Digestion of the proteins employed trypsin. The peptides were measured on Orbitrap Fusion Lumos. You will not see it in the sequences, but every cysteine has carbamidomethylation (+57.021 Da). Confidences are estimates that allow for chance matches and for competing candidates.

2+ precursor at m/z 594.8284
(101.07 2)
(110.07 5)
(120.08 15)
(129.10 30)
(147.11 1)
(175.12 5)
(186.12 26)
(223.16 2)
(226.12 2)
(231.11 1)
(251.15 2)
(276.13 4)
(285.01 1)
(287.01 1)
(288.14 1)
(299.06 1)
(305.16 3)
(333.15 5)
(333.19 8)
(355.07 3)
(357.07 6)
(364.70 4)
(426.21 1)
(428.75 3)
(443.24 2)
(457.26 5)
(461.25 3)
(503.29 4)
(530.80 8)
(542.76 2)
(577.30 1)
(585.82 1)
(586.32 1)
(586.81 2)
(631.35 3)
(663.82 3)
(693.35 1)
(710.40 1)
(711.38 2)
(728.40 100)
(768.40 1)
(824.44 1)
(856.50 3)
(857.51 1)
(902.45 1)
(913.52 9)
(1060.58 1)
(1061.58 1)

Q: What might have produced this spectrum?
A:
* GAFGKPQGTVAR (99%)

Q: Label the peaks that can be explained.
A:
a2	101.07
immonium F	120.08
y1	175.12
int(GK)	186.12
int(PQ)	226.12
b3	276.13
a4	305.16
b4	333.15
int(FGK)	333.19
y7^2	364.70
y8^2	428.75
b5-H2O	443.24
y9^2	457.26
b5	461.25
y5	503.29
y10^2	530.80
p-H2O^2	585.82
p-H2O^2 isotope	586.32
y6	631.35
y7-H2O	710.40
y7-NH3	711.38
y7	728.40
y8	856.50
y9	913.52
y10	1060.58
y10 isotope	1061.58

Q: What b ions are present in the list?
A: b3, b4 and b5.

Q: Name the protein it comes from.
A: Ribosomal protein uL16-like (RPL10L, Q96L21), residues 117 to 128; it is shared, with other genes numbering 1.

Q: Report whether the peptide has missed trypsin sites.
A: No, none.